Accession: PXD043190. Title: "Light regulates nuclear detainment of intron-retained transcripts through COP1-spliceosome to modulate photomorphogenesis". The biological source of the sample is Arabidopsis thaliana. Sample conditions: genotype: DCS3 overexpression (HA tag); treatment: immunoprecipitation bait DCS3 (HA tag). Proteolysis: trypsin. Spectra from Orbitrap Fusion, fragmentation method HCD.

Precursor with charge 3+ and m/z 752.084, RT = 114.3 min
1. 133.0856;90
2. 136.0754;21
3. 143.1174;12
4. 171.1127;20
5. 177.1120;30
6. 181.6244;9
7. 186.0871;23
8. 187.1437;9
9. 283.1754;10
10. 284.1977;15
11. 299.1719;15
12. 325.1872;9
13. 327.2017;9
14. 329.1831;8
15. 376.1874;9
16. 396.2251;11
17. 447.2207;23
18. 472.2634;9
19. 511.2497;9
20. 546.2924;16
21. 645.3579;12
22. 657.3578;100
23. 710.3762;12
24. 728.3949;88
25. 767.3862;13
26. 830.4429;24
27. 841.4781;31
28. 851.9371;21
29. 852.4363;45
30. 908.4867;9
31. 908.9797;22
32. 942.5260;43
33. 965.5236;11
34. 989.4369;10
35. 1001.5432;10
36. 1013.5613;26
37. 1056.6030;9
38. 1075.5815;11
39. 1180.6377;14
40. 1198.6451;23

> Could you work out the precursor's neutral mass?
Neutral mass = 3 × (m/z − 1.00728) = 2253.230 Da.

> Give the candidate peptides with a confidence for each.
1) VAIFDVGQLIGQATIAPINADK, 99%

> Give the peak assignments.
y6: 657.3578
y7: 728.3949
y9: 942.5260
y8: 841.4781
y10: 1013.5613
b8: 830.4429
y12: 1198.6451
internal GQ: 186.0871
y4: 447.2207
b2: 171.1127
b5: 546.2924
b3: 284.1977
internal GQL: 299.1719
y12-H2O: 1180.6377
b6: 645.3579
a2: 143.1174
internal APIN: 396.2251
b10: 1056.6030
internal PINAD: 511.2497
internal PIN: 325.1872
internal IFD: 376.1874
y6++: 329.1831

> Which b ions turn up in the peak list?
b2, b3, b5, b6, b8 and b10.